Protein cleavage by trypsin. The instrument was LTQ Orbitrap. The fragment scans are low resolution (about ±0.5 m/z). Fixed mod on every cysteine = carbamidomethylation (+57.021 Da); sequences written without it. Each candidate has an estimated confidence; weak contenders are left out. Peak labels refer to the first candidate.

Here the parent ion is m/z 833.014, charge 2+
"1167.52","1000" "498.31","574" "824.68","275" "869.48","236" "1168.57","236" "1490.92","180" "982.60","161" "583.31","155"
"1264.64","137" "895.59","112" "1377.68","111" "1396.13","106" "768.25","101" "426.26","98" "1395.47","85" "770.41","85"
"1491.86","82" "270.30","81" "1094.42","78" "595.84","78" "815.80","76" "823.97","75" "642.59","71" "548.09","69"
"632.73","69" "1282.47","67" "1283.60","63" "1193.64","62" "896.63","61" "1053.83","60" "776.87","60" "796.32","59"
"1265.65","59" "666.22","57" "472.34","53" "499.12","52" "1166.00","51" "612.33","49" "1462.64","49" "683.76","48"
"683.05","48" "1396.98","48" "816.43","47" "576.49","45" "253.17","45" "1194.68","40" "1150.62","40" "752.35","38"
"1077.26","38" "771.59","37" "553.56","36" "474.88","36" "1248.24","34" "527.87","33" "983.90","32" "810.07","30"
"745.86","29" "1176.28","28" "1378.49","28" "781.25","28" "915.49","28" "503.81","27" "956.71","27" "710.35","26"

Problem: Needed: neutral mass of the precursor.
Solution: 1664.013 Da = 2 × (m/z − 1.00728).

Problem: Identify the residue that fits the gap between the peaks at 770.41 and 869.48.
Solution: They sit 99.07 apart, and that matches valine (V) (residue mass 99.07).

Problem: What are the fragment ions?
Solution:
y4: 472.34
y7: 770.41
y8: 869.48
y9: 982.60
y11: 1167.52
b2: 270.30
b4: 498.31
b5: 612.33
b7: 796.32
b8: 895.59
b10: 1094.42
b11: 1193.64
b12: 1264.64
b13: 1377.68
b14: 1490.92
y11-NH3: 1150.62
b2-NH3: 253.17
b6-NH3: 666.22
precursor-H2O(2+): 823.97
b4 iso1: 499.12
y7 iso1: 771.59
b8 iso1: 896.63
y11 iso1: 1168.57
b11 iso1: 1194.68
b13 iso1: 1378.49
b14 iso1: 1491.86

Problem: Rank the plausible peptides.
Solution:
  IRLDNALVQAVALLR (prob. 99%)

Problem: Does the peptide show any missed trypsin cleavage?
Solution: Yes; the enzyme missed 1, after R2.

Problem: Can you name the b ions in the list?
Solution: b2, b4, b5, b7, b8, b10, b11, b12, b13 and b14.

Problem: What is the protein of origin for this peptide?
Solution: Chloroplast inner envelope protein, putative, expressed (LOC_Os10g35010, Q7XD45), residues 907 to 921; it is shared, with other genes numbering 2.